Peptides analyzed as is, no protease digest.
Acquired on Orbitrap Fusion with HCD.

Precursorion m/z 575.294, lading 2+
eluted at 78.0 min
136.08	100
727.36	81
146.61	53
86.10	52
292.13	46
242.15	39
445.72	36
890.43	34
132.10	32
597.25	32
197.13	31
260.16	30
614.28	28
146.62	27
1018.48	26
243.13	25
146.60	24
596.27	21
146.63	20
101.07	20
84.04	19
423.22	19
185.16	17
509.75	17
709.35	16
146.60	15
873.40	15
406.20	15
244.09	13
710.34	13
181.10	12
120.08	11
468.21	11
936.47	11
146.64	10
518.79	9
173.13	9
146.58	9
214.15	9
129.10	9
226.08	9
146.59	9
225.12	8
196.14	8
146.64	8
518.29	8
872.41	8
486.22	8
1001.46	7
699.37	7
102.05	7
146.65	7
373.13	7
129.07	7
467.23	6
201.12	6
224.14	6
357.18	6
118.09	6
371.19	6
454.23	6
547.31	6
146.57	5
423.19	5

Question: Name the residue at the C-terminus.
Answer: Leucine or isoleucine, written L/I.

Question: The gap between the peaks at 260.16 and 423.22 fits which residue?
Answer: The two peaks differ by 163.06; this matches tyrosine (Y), residue mass 163.06.

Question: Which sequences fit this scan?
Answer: QLENEIYQI
Confidence in the match: 0.99

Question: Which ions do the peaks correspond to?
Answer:
132.10  y1
260.16  y2
423.22  y3
242.15  b2
371.19  b3
614.28  b5
727.36  b6
890.43  b7
1018.48  b8
243.13  y2-NH3
406.20  y3-NH3
224.14  b2-H2O
225.12  b2-NH3
467.23  b4-H2O
468.21  b4-NH3
596.27  b5-H2O
597.25  b5-NH3
709.35  b6-H2O
710.34  b6-NH3
872.41  b7-H2O
873.40  b7-NH3
1001.46  b8-NH3
101.07  a1
214.15  a2
699.37  a6
226.08  internal EN-H2O
244.09  internal EN
292.13  internal YQ
357.18  internal LEN
373.13  internal ENE
486.22  internal LENE
84.04  imm. E-H2O
86.10  imm. L/I
102.05  imm. E
136.08  imm. Y

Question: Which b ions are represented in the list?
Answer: b2, b3, b5, b6, b7 and b8.